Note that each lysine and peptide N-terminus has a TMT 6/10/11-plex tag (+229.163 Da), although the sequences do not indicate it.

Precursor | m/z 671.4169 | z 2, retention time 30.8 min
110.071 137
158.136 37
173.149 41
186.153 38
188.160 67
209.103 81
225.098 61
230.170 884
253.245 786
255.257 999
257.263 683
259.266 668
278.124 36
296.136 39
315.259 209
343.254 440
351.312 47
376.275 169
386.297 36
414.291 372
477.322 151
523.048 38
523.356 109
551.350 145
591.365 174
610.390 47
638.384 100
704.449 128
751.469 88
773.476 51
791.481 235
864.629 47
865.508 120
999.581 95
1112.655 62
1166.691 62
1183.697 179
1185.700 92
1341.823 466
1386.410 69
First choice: LAHSLNTK
Chance of being right: 0.99
Close rivals: nothing close
Elemental formula: C54[13C]8H106N14[15N]2O16; Error: +0.8 ppm; Explained intensity: 51%; Backbone bonds with an ion: 7 of 7; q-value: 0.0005; Observed mass: 1340.819 Da; Termini: one end was not made by the enzyme; Order not fixed by the main ion series: none
Marked peaks: 110.071 -> imm H, 230.170 -> tag ion, 278.124 -> internal-AHS-18, 296.136 -> internal-AHS, 315.259 -> a1, 343.254 -> b1, 376.275 -> y1, 386.297 -> a2, 414.291 -> b2, 477.322 -> y2, 523.356 -> a3, 551.350 -> b3, 591.365 -> y3, 610.390 -> a4, 638.384 -> b4, 704.449 -> y4, 751.469 -> b5, 773.476 -> y5-18, 791.481 -> y5, 865.508 -> b6, 999.581 -> y7, 1341.823 -> p

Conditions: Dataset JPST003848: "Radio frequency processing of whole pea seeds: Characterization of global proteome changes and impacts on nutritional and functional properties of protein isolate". The sample derives from Lathyrus oleraceus subsp. oleraceus. Digestion of the proteins employed trypsin. Instrument for these spectra: Q Exactive.